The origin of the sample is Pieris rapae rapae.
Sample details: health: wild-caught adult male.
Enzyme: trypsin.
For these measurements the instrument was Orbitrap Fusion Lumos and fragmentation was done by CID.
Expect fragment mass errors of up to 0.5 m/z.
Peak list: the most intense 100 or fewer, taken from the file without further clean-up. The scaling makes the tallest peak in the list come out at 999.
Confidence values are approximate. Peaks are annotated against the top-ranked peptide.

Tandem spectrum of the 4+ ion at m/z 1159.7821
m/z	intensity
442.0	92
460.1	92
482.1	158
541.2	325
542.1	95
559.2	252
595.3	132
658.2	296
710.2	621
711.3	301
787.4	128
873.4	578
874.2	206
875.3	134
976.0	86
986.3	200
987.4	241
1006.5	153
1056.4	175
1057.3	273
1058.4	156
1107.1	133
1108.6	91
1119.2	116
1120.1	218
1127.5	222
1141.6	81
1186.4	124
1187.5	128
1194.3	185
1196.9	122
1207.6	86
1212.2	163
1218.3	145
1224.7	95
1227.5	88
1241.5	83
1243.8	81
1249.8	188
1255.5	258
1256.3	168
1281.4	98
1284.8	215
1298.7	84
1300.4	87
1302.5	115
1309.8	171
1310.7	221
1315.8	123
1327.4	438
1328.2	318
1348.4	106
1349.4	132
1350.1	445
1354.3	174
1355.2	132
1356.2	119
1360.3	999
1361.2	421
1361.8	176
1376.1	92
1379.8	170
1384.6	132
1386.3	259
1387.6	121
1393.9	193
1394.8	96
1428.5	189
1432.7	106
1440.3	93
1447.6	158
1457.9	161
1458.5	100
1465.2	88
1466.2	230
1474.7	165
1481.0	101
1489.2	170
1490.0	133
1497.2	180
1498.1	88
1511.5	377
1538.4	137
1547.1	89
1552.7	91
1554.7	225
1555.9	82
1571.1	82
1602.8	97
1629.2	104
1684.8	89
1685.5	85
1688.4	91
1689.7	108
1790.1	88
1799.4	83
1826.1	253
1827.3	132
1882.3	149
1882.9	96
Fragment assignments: 482.1: y(3) | 595.3: y(4) | 710.2: y(5) | 873.4: y(6) | 986.3: y(7) | 1057.3: y(8) | 1186.4: y(9) | 1300.4: y(10) | 1360.3: y(34)^3 | 460.1: b(4) | 559.2: b(5) | 658.2: b(6) | 787.4: b(7) | 1120.1: b(20)^2 | 1227.5: b(22)^2 | 1350.1: b(24)^2 | 1474.7: b(26)^2 | 1554.7: b(27)^2 | 1790.1: b(31)^2 | 1882.3: b(33)^2 | 442.0: b(4)-H2O | 541.2: b(5)-H2O | 542.1: b(5)-H2O 13C | 711.3: y(5) 13C | 874.2: y(6) 13C | 1058.4: y(8) 13C
Match: (+57.02)-VSDTVVEPYNATLSVHQLVENTDESYC(+57.02)IDNEALYDIC(+57.02)FR [0.65]
Precursor neutral mass: 4635.099 Da